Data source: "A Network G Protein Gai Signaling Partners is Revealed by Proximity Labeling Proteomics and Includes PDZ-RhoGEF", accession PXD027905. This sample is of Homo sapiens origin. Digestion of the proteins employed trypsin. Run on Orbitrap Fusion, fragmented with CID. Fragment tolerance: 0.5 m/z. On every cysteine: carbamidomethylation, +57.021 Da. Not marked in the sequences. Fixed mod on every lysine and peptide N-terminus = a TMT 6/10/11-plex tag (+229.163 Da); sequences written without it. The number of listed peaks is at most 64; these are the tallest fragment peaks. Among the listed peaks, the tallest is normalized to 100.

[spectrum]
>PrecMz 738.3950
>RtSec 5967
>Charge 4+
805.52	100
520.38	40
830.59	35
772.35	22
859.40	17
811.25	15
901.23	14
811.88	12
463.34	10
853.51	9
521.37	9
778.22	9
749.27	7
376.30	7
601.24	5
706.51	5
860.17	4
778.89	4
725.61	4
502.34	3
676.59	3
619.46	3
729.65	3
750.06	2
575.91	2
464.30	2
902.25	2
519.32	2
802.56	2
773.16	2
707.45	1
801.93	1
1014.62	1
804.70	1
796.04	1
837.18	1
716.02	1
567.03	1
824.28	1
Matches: {"DVFHNHGIHATTIQPEFASVGSK": "90%"}
Modified residues: only the fixed ones
Molecular formula: C127[13C]8H206N34[15N]2O38
Share of listed intensity explained: 46%
Bond coverage: 6 of 22
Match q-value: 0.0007
From protein: Proton-coupled zinc antiporter SLC30A1 (SLC30A1, Q9Y6M5)
Residues: 405-427
Species: Homo sapiens
Neutral mass: 2949.551 Da
Peak identities: {"y1": 376.30, "y2": 463.34, "y3": 520.38, "y4": 619.46, "y5": 706.51, "b14^2": 901.23, "b19^3": 778.22, "b20^3": 811.25, "b22^3": 859.40, "y3-18": 502.34, "b21^3 or y21-18^3": 830.59, "y2 iso1": 464.30, "y3 iso1": 521.37, "y5 iso1": 707.45}